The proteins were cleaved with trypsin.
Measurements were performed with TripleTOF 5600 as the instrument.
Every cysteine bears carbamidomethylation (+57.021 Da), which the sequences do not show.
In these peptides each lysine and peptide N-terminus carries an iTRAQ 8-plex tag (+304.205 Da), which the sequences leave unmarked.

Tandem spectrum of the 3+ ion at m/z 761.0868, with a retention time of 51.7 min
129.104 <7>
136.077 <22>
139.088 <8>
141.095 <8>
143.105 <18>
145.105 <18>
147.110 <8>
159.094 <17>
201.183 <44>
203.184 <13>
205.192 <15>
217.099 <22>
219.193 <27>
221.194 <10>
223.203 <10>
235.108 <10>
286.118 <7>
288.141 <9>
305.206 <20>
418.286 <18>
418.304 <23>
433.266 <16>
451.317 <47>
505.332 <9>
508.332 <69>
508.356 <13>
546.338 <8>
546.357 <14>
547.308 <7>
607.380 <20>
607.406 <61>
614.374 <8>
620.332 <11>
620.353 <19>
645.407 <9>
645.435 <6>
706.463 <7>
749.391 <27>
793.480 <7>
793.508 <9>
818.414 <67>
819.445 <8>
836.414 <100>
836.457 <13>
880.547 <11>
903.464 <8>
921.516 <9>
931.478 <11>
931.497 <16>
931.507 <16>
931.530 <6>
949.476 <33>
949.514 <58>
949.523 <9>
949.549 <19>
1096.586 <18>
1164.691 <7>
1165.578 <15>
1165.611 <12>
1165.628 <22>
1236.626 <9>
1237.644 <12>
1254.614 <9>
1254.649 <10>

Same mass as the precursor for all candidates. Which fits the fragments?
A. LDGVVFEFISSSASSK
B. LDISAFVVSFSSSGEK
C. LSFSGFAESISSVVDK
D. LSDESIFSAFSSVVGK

D.

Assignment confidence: 0.99
Identified fragments:
m/z 235.108: int FS
m/z 418.304: b1
m/z 451.317: y1
m/z 505.332: b2
m/z 508.332: y2
m/z 607.406: y3
m/z 620.353: b3
m/z 706.463: y4
m/z 749.391: b4
m/z 793.508: y5
m/z 818.414: b5-18
m/z 836.414: b5
m/z 880.547: y6
m/z 921.516: a6
m/z 931.507: b6-18
m/z 949.514: b6
m/z 1096.586: b7
m/z 1165.611: b8-18
m/z 1236.626: b9-18
m/z 1254.649: b9